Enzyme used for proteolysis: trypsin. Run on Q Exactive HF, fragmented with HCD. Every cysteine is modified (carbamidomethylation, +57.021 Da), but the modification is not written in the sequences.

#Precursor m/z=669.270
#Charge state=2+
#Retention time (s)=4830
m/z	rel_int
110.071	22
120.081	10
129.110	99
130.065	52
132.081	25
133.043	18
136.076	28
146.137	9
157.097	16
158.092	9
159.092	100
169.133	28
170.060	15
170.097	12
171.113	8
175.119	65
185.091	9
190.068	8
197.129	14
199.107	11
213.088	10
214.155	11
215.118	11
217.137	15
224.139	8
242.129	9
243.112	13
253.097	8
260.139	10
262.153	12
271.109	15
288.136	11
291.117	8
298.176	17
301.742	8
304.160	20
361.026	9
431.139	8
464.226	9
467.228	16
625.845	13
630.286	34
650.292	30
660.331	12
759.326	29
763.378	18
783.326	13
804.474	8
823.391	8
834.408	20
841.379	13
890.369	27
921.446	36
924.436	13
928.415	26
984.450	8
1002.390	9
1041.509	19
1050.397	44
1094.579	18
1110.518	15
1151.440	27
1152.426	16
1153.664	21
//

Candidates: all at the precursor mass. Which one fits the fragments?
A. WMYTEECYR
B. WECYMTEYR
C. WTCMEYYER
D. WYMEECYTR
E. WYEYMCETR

C, that is, WTCMEYYER.

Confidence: confident
Peak identities: [(133.043, "immonium C(cam)"), (136.076, "immonium Y"), (158.092, "y1-NH3"), (159.092, "immonium W"), (175.119, "y1"), (260.139, "a2"), (288.136, "b2"), (304.160, "y2"), (467.228, "y3"), (630.286, "y4"), (759.326, "y5"), (890.369, "y6"), (1050.397, "y7"), (1151.440, "y8")]